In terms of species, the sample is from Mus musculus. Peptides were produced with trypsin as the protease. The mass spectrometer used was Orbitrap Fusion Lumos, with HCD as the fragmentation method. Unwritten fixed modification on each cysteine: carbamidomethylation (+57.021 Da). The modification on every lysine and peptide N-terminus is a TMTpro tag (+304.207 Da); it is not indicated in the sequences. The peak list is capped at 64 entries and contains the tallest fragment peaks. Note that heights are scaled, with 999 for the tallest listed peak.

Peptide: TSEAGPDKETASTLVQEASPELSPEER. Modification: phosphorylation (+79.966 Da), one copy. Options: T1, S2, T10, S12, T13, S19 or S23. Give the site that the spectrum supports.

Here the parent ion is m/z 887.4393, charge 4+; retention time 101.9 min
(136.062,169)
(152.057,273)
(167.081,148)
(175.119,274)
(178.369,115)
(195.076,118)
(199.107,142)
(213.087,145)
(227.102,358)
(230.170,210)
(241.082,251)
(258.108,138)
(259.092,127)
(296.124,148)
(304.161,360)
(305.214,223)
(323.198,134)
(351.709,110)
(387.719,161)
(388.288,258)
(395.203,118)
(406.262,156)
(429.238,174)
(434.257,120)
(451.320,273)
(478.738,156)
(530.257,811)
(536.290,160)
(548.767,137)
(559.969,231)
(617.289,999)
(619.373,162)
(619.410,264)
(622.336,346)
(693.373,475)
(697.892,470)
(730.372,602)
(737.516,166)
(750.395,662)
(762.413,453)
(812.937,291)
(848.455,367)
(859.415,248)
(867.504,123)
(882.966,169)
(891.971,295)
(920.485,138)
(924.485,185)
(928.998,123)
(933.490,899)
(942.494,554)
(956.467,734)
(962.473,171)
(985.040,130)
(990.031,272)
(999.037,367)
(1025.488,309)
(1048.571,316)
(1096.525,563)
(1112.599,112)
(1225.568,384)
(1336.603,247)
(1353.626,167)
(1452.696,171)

Position of the modification: S19. Written out: TSEAGPDKETASTLVQEAS[Phospho]PELSPEER. With the modification on S19 there is a fit to y_5 at 617.289, y_6 at 730.372 and y_8 at 956.467; with it on S23 there is not. S19 accounts for b_13(2+) at 942.494, b_14(2+) at 999.037 and b_15(2+) at 1048.571, which T13 cannot do. S19 accounts for b_13(2+) at 942.494, b_14(2+) at 999.037 and b_15(2+) at 1048.571, which S12 cannot do.

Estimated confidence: 99%
Annotated peaks: y_5 = 617.289, b_13-H2O(2+) = 933.490, y_4 = 530.257, y_8 = 956.467, b_5 = 750.395, y_6 = 730.372, y_10-H3PO4 = 1096.525, b_13(2+) = 942.494, b_4 = 693.373, b_8(2+) = 697.892, b_9(2+) = 762.413, y_11-H3PO4 = 1225.568, b_14(2+) = 999.037, b_11(2+) = 848.455, y_2 = 304.161, internal-PE = 227.102, b_3 = 622.336, b_15(2+) = 1048.571, y_9-H3PO4 = 1025.488, b_12(2+) = 891.971, b_10(2+) = 812.937, y_1 = 175.119, b_14-H2O(2+) = 990.031, internal-EE-H2O = 241.082, y_7 = 859.415, whole tag = 305.214, b_7 = 962.473, y_13-H3PO4 = 1452.696, b_12-H2O(2+) = 882.966, y_12-H3PO4 = 1353.626, b_1 = 406.262, y_8(2+) = 478.738, internal-PD = 213.087, internal-PE-CO = 199.107, internal-QE = 258.108, y_10-H3PO4(2+) = 548.767, internal-EE = 259.092, b_16(2+) = 1112.599